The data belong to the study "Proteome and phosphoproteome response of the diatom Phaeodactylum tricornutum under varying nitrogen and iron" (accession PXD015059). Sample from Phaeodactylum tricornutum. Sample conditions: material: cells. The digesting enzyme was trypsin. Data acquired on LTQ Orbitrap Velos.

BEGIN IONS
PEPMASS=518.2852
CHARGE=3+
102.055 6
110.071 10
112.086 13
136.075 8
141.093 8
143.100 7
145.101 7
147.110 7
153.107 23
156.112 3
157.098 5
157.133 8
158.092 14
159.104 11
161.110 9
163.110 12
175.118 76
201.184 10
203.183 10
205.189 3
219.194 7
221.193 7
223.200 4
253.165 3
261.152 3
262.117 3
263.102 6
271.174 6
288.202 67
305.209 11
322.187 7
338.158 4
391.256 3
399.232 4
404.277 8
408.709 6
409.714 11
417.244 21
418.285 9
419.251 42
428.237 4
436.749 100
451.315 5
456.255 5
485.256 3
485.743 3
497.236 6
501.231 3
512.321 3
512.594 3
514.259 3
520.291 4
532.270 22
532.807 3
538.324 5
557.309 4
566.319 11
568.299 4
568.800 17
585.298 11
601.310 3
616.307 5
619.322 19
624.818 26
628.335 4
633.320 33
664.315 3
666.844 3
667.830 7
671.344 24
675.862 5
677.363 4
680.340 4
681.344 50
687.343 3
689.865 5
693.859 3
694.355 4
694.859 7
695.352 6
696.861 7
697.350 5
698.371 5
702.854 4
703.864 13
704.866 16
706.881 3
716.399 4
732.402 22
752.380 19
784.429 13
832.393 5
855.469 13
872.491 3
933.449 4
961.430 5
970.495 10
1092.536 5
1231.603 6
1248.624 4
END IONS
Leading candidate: [+304.2054]-NFDAIRDELR
ID confidence: 99%
Calculated mass: 1551.8312 Da
Precursor mass error: +1.6 ppm
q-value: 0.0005
Species: Phaeodactylum tricornutum
Residues whose order the peaks leave open: I5-R6
Fragment matches: 102.06 [immonium E], 112.09 [immonium R-NH3], 158.09 [y1-NH3], 175.12 [y1], 263.10 [internal FD], 271.17 [y2-NH3], 288.20 [y2], 305.21 [tag ion], 391.26 [a1], 399.23 [y3-H2O], 417.24 [y3], 419.25 [b1], 428.24 [y7-NH3²⁺], 436.75 [y7²⁺], 456.26 [internal DAIR], 485.26 [y8-H2O²⁺], 485.74 [y8-NH3²⁺], 514.26 [y4-H2O], 532.27 [y4], 538.32 [a2], 566.32 [b2], 568.80 [b7²⁺], 633.32 [b8²⁺], 664.32 [b3-NH3], 671.34 [y5-NH3], 681.34 [b3], 689.87 [b9²⁺], 752.38 [b4], 784.43 [y6-NH3], 855.47 [y7-NH3], 872.49 [y7], 970.50 [y8-NH3], 1248.62 [b8-NH3]